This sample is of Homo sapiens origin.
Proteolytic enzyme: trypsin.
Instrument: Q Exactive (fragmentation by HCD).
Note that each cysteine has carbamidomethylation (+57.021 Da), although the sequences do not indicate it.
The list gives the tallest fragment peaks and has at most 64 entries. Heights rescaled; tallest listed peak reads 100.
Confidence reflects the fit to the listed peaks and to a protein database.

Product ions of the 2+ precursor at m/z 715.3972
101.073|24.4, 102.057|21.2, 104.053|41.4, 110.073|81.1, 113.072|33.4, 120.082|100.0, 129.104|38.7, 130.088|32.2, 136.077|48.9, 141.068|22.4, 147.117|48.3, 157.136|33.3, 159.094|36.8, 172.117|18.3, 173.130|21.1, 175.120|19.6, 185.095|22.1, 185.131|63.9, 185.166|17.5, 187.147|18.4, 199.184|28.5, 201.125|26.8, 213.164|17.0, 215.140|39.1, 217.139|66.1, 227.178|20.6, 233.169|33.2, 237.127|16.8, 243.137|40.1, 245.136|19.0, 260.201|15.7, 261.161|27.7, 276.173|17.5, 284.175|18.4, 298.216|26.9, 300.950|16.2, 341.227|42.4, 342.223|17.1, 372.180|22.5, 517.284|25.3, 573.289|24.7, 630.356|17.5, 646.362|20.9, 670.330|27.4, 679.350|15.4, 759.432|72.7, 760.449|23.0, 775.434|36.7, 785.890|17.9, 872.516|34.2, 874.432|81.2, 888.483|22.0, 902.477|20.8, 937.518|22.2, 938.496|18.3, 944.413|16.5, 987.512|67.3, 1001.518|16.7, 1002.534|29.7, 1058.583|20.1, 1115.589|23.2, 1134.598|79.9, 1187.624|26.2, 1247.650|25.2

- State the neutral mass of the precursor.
  1428.780 Da = 2 × (m/z − 1.00728).

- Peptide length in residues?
  11 amino acid residues.

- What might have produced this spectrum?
  #1 LEEWILEQLTR, 99%

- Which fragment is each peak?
  759.432 -> y6+ | 243.137 -> b2+ | 215.140 -> a2+ | 159.094 -> imm(W) | 872.516 -> y7+ | 1187.624 -> y9+ | 101.073 -> imm(Q) | 372.180 -> b3+ | 646.362 -> y5+ | 1058.583 -> y8+ | 175.120 -> y1+

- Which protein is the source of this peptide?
  Protein phosphatase 1 regulatory subunit 14B (PPP1R14B, Q96C90), residues 71 to 81 (shared; other genes: 1).